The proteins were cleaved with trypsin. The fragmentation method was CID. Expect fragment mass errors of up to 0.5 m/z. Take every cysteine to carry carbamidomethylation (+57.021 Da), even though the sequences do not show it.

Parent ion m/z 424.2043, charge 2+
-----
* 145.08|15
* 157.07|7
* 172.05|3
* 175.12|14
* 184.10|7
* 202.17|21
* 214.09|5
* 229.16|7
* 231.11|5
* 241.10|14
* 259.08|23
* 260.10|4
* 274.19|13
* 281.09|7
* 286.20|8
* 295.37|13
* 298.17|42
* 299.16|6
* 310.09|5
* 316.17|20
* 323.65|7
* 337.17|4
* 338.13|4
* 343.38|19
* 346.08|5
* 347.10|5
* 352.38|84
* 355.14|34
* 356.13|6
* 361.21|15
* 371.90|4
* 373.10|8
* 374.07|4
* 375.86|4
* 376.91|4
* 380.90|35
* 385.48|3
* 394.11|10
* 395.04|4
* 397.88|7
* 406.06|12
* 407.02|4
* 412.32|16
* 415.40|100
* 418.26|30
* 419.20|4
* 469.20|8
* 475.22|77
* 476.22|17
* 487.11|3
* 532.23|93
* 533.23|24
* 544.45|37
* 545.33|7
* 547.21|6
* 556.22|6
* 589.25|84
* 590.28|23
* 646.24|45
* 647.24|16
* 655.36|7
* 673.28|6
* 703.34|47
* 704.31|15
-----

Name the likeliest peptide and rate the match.
SGGGGGGGSVR (near certain)

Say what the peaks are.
{"145.08": "b2", "157.07": "y1-H2O", "175.12": "y1", "184.10": "b3-H2O", "202.17": "b3", "231.11": "a4", "241.10": "b4-H2O", "259.08": "b4", "274.19": "y2", "295.37": "y7++", "316.17": "b5", "323.65": "y8++", "352.38": "y9++", "355.14": "b6-H2O", "356.13": "b6-H2O 13C", "361.21": "y3", "373.10": "b6", "380.90": "y10++", "415.40": "prec-H2O++", "418.26": "y4", "419.20": "y4 13C", "469.20": "b8-H2O", "475.22": "y5", "476.22": "y5 13C", "487.11": "b8", "532.23": "y6", "533.23": "y6 13C", "556.22": "b9-H2O", "589.25": "y7", "590.28": "y7 13C", "646.24": "y8", "647.24": "y8 13C", "655.36": "b10-H2O", "673.28": "b10", "703.34": "y9", "704.31": "y9 13C"}

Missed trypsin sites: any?
No site was missed.

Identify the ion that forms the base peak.
m/z 415.40 = prec-H2O++; the whole peptide after loss of water.

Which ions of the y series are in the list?
y1, y2, y3, y4, y5, y6, y7, y8, y9 and y10.